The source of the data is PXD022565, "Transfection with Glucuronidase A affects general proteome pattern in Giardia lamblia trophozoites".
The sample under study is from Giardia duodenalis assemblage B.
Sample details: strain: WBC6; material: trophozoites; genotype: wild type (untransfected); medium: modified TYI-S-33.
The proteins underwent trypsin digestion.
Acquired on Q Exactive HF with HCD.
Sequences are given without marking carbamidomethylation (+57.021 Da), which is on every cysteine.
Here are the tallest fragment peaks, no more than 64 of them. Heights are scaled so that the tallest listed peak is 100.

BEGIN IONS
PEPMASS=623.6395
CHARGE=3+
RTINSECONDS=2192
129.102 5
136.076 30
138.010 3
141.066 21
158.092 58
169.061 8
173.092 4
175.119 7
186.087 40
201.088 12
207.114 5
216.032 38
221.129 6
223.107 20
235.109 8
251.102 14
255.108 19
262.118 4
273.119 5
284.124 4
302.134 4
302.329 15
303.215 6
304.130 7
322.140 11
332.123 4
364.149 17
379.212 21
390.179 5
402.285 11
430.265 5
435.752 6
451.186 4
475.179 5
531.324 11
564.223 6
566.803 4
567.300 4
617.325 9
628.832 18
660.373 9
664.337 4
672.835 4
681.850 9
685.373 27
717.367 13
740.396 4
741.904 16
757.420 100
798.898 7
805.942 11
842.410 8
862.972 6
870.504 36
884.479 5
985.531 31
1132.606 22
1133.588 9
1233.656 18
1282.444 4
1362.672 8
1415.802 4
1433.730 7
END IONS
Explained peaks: y2 +RK = 303.215 | y3 +V = 402.285 | y4 +E = 531.324 | y5 +E = 660.373 | y6 +P = 757.420 | y6²⁺ = 379.212 | y7 +L = 870.504 | y7²⁺ = 435.752 | y8 +D = 985.531 | y9 +F = 1132.606 | y9²⁺ = 566.803 | y10 +T = 1233.656 | y10²⁺ = 617.325 | y11 +E = 1362.672 | y11²⁺ = 681.850 | y12 +A = 1433.730 | y12²⁺ = 717.367 | y13²⁺ +Y = 798.898 | y14²⁺ +S = 842.410 | b2 +NA = 186.087 | b3 +S = 273.119 | y1-H2O = 129.102 | y6-NH3 = 740.396 | y11-H2O²⁺ = 672.835 | b2-NH3 = 169.061 | b3-H2O = 255.108 | a2 = 158.092 | int AE-CO = 173.092 | int AE = 201.088 | int YA-CO = 207.114 | int SY-CO = 223.107 | int YA = 235.109 | int SY = 251.102 | int AET-H2O = 284.124 | int AET = 302.134 | int ASY-H2O = 304.130 | int ASY = 322.140 | int YAE = 364.149 | int SYAE = 451.186 | imm Y = 136.076 | y9²⁺ iso1 = 567.300
Best candidate: NASYAETFDLPEEVRK
Probability correct: 99%
Other possibilities: none in contention
PTMs: none
Calculated mass: 1867.8952 Da
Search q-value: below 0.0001